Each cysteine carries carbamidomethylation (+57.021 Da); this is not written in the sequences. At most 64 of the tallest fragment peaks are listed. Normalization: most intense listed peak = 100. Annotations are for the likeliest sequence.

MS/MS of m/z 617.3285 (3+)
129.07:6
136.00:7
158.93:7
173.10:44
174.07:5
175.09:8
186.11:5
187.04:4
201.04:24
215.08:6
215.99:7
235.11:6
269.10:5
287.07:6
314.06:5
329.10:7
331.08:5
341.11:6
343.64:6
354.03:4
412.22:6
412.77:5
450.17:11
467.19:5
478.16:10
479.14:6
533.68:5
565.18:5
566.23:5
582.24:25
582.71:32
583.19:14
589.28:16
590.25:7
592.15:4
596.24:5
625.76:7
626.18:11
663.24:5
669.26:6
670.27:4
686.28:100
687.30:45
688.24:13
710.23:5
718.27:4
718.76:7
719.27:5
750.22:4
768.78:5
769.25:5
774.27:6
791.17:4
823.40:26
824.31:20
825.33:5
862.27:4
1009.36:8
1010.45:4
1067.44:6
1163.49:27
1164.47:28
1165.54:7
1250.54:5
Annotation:
175.09	y1 +R
589.28	y5
686.28	y6 +P
343.64	y6^2+
823.40	y7 +H
533.68	y9^2+ +GW
1163.49	y10 +P
1250.54	y11 +S
626.18	y11^2+
718.27	y13^2+ +NA
768.78	y14^2+ +T
201.04	b2 +SL
314.06	b3 +L
1164.47	b11
173.10	a2 or y3^2+
582.24	y10^2+ or b6-H2O
158.93	W immonium
590.25	y5 13C
1165.54	b11 13C
Suggested sequence: SLLTNASPGWHPPFGLR - secure, 99%
Mods: none
Calculated monoisotopic mass: 1848.9635 Da
Matched intensity: 51%
Species: Trichodesmium erythraeum
Measured neutral mass: 1848.964 Da
Residues whose order the peaks leave open: S1-L2, N5-A6, G9-W10, P13-L16

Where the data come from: Sample species: Trichodesmium erythraeum IMS101. The sample was digested using trypsin. Instrument for these spectra: Orbitrap Fusion. Expect fragment mass errors of up to 0.5 m/z.